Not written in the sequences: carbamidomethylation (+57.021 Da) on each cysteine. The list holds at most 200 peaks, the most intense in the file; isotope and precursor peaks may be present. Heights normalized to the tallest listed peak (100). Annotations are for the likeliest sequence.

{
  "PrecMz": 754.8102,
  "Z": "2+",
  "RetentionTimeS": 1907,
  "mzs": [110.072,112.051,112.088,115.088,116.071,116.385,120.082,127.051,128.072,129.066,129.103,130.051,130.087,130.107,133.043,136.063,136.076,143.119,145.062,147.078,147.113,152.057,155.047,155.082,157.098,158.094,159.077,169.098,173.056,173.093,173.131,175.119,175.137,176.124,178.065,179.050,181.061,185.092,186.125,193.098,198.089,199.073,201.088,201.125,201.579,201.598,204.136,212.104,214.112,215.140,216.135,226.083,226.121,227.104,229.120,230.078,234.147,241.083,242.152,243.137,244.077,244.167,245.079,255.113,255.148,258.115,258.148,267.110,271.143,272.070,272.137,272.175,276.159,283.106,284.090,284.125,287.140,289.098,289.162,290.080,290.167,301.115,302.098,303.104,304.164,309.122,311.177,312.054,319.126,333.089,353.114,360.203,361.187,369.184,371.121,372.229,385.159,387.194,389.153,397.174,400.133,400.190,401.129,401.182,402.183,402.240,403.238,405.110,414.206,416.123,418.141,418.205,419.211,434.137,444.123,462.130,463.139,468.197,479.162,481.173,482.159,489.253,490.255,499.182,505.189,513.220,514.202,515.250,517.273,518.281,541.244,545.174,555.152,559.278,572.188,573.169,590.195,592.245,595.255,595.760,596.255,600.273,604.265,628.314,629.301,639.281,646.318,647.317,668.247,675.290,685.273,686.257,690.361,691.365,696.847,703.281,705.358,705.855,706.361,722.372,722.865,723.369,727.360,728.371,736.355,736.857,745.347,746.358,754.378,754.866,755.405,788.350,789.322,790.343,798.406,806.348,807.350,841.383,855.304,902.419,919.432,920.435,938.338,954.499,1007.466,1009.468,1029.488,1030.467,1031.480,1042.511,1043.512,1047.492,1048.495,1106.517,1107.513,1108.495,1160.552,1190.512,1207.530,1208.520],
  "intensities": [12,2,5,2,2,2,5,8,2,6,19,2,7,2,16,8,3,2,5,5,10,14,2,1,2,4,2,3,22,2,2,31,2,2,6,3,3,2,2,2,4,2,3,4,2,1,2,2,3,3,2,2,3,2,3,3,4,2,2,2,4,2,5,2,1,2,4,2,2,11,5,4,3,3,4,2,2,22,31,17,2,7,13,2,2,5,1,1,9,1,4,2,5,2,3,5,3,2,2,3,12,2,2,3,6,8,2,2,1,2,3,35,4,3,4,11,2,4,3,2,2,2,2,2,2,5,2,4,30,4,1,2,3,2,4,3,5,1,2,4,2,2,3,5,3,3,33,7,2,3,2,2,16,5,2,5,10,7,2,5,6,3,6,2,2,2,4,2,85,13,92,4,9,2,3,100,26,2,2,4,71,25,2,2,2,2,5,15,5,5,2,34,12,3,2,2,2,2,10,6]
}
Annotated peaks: y1 (175.119), y2 (289.162), y3 (418.205), y4 (517.273), y5 (646.318), y6 (806.348), y7 (919.432), y8 (1047.492), y9 (1207.530), y9²⁺ (604.265), b2 (173.056), b3 (302.098), b4 (462.130), b5 (590.195), y1-NH3 (158.094), y2-NH3 (272.137), y3-NH3 (401.182), y6-NH3 (789.322), y8-H2O (1029.488), y8-NH3 (1030.467), y8-H2O²⁺ (515.250), y9-H2O²⁺ (595.255), b2-H2O (155.047), b3-H2O (284.090), b4-H2O (444.123), b5-NH3 (573.169), a2 (145.062), a4 (434.137), int. EV-CO (201.125), int. EV (229.120), int. QL (242.152), int. DE (245.079), int. EC-H2O (272.070), int. CQ (289.098), int. EC (290.080), int. CEV (389.153), int. CQL (402.183), int. DEC (405.110), int. ECQ (418.141), imm R-NH3 (112.088), imm C(cam) (133.043), y1 M+1 (176.124), y2 M+1 (290.167), b3 M+1 (303.104), y3 M+1 (419.211), y4 M+1 (518.281), y5 M+1 (647.317), y6 M+1 (807.350), y7 M+1 (920.435), y8-NH3 M+1 (1031.480), y8 M+1 (1048.495)
Putative peptide: GDECQLCEVENR
Certainty: 99%
Alternatives: none
Formula: C57H93N19O25S2; Monoisotopic mass: 1507.6031 Da; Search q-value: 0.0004; Organism: Homo sapiens; Precursor neutral mass: 1507.606 Da

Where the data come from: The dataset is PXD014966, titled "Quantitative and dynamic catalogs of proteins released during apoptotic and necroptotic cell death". Source species: Homo sapiens. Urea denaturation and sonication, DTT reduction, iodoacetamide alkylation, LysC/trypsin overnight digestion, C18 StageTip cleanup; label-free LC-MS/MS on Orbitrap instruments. Sample details: treatment: vehicle (DMSO); time: 7 h; method: label-free. Enzyme: trypsin. Ions fragmented via HCD.